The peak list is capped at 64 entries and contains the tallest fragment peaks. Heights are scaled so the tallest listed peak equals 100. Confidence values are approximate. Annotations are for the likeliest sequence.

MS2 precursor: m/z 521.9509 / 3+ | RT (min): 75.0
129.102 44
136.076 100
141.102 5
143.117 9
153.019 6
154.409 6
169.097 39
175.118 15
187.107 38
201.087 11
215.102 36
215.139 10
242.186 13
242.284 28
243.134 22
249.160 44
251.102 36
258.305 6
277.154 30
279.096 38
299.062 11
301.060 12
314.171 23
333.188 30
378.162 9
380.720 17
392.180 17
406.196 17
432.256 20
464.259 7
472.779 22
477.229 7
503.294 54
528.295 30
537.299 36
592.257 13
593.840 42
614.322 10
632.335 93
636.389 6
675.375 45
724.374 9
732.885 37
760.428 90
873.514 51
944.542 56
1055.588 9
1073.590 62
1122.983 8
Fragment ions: 175.12 (y1 +R); 333.19 (y3 +GT); 432.26 (y4 +V); 503.29 (y5 +A); 632.34 (y6 +E); 760.43 (y7 +K); 380.72 (y7²⁺); 873.51 (y8 +L); 944.54 (y9 +A); 472.78 (y9²⁺); 1073.59 (y10 +E); 537.30 (y10²⁺); 593.84 (y11²⁺ +L); 675.38 (y12²⁺ +Y); 732.89 (y13²⁺ +D); 215.10 (b2 +VD); 378.16 (b3 +Y); 614.32 (y6-H2O); 464.26 (y9-NH3²⁺); 1055.59 (y10-H2O); 528.30 (y10-H2O²⁺); 724.37 (y13-NH3²⁺); 187.11 (a2); 201.09 (internal-EA); 215.14 (internal-LE-CO); 242.19 (internal-LK); 243.13 (internal-LE); 249.16 (internal-YL-CO); 251.10 (internal-DY-CO); 277.15 (internal-YL); 279.10 (internal-DY); 314.17 (internal-LEA); 392.18 (internal-DYL); 406.20 (internal-YLE); 136.08 (Imm-Y)
Likeliest peptide: VDYLEALKEAVGTR
P(correct): 99%
PTMs: none
Calculated mass: 1562.8304 Da
Precursor error: +0.3 ppm
Intensity explained: 85%
From protein: Peptidase metallopeptidase domain-containing protein (ASPBRDRAFT_36076, A0A1L9UZ32)
Protein positions: 16-29
Organism: Aspergillus brasiliensis
Order not fixed by the main ion series: G12-T13

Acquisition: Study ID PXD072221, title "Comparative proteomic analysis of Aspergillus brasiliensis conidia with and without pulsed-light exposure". Sample origin: Aspergillus brasiliensis CBS 101740. Recorded for this sample: strain: CBS 101740; material: conidia; treatment: pulsed light; dose: 1.24 J/cm2. The protease used was trypsin. The measurements were made on Q Exactive HF.